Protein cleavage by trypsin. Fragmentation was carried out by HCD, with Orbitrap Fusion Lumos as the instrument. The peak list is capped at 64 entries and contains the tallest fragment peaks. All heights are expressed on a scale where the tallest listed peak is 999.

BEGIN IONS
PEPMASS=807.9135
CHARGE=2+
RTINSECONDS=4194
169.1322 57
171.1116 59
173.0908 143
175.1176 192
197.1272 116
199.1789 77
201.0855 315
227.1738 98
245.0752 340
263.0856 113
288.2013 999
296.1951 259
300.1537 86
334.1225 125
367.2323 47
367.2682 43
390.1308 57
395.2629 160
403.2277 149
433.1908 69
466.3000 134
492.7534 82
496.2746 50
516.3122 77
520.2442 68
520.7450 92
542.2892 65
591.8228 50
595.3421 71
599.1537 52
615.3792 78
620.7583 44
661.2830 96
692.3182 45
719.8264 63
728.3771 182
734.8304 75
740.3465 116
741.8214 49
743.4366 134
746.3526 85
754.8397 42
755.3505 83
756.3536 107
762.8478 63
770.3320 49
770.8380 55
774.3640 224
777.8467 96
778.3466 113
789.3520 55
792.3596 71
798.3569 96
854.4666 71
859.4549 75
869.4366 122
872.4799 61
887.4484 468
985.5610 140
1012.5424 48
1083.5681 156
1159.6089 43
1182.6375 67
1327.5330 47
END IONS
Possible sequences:
1. LLMEETGIPVVVAED - 99%
Mods: none | Formula: C71H119N15O25S | Theoretical neutral mass: 1613.8222 Da | Precursor mass error: -6.1 ppm | Share of listed intensity explained: 40% | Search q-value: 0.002 | Observed mass: 1613.812 Da | Residues the ladder does not order: M3-G7, P9-V10, E14-D15
Assigned peaks: 263.0856 is y2 +ED; 334.1225 is y3 +A; 433.1908 is y4 +V; 728.3771 is y7 +PVV; 227.1738 is b2 +LL; 774.3640 is b7; 887.4484 is b8 +I; 1083.5681 is b10 +PV; 1182.6375 is b11 +V; 245.0752 is y2-H2O; 756.3536 is b7-H2O; 869.4366 is b8-H2O; 199.1789 is a2; 859.4549 is a8; 296.1951 is PVV internal; 300.1537 is VAE internal; 367.2323 is GIPV internal; 390.1308 is MEE internal; 395.2629 is PVVV internal; 466.3000 is PVVVA internal; 595.3421 is PVVVAE internal